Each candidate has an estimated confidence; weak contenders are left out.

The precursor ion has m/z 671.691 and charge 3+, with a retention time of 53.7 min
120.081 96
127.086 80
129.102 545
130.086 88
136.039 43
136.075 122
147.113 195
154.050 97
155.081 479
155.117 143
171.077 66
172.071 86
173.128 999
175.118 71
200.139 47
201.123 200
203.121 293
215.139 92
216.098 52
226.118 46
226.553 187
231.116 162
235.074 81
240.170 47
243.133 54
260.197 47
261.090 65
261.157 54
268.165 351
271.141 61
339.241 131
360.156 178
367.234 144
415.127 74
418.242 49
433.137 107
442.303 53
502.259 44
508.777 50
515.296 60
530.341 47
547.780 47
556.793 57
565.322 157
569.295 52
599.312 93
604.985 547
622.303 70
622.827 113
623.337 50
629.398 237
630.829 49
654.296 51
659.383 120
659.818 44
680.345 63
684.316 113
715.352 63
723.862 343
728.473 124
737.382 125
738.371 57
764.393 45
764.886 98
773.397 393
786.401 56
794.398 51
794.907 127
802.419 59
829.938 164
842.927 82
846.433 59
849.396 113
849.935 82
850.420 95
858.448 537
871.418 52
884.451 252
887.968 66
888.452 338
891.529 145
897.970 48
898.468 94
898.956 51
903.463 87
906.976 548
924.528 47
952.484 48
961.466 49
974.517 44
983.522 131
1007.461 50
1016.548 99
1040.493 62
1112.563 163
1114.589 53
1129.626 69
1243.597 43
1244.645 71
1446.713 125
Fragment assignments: 127.086 is PG-CO internal, 129.102 is y1-H2O, 130.086 is y1-NH3, 147.113 is y1, 155.081 is PG internal, 173.128 is a2, 201.123 is b2, 215.139 is EL-CO internal, 243.133 is EL internal, 261.157 is y2, 268.165 is IPG internal, 367.234 is PGLV internal, 508.777 is y8(2+), 530.341 is y4, 565.322 is y9(2+), 569.295 is PGLVSD internal, 604.985 is y16(3+), 622.827 is y10(2+), 659.383 is y5, 680.345 is y11(2+), 715.352 is y12-NH3(2+), 723.862 is y12(2+), 764.393 is y13-H2O(2+), 764.886 is y13-NH3(2+), 773.397 is y13(2+), 829.938 is y14(2+), 849.935 is y15-NH3(2+), 858.448 is y15(2+), 871.418 is y7-NH3, 888.452 is y7, 897.970 is y16-H2O(2+), 898.468 is y16-NH3(2+), 906.976 is y16(2+), 1016.548 is y8, 1129.626 is y9, 1446.713 is y12
Proposed peptide: SIPGLVSDDLKNDELRNK (prob. 0.99)
Monoisotopic mass: 2012.0538 Da
Intensity explained: 57%
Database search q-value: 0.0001
Protein match: ABC-type sugar transport system, periplasmic component (Ferpe_0452, H9UAP9)
Precursor neutral mass: 2012.051 Da
Order taken from the database: S1-I2, N12-D13, L15-R16

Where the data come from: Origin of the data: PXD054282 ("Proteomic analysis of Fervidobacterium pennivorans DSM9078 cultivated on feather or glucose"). The sample under study is from Fervidobacterium pennivorans DSM 9078. Recorded for this sample: strain: DSM 9078; genome: CP003260. Protease: trypsin. The mass spectrometer was Orbitrap Exploris 480.